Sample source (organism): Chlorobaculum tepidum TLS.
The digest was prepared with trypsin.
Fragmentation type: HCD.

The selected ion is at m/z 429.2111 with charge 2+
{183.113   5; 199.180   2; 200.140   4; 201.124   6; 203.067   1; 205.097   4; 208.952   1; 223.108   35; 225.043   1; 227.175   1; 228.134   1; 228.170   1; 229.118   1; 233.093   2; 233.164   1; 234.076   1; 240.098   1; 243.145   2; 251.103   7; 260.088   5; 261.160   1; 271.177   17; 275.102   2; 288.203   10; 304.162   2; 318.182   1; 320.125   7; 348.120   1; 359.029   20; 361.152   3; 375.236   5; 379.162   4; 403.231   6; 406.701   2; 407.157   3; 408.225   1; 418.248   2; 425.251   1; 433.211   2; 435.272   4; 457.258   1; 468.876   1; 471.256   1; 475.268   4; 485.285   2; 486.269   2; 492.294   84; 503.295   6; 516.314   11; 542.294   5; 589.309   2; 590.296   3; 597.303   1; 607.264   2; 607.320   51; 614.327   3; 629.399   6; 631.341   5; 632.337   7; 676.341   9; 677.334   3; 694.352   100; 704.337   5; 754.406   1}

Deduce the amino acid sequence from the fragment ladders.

Converting the precursor at m/z 429.2111 (2+) to neutral mass gives 856.408 Da.

From a start of water plus a proton (19.018), the y ions read from the C-terminal end:
y2 288.203: +269.185 = tentatively L/I + R, order unknown
y3 435.272: +147.069 = F
y4 492.294: +57.022 = G
y5 607.320: +115.026 = D
y6 694.352: +87.032 = S
Between the last y ion and the whole peptide (MH+): 163.06 = Y

Combined: YSDGF<269.185>. These steps give only the mass of each gap.

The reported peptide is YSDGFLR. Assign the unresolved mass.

LR weighs 269.185, for the gap of 269.185.
Peptide mass: 856.408 Da (calculated).

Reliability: 99%
Fragment ions: 203.067 [int SD], 205.097 [int GF], 223.108 [a2], 233.093 [b2-H2O], 233.164 [int FL-CO], 251.103 [b2], 260.088 [int SDG], 261.160 [int FL], 271.177 [y2-NH3], 288.203 [y2], 304.162 [y5++], 318.182 [int GFL], 320.125 [int DGF], 348.120 [b3-H2O], 407.157 [int SDGF], 418.248 [y3-NH3], 433.211 [int DGFL], 435.272 [y3], 475.268 [y4-NH3], 492.294 [y4], 589.309 [y5-H2O], 590.296 [y5-NH3], 607.320 [y5], 676.341 [y6-H2O], 694.352 [y6]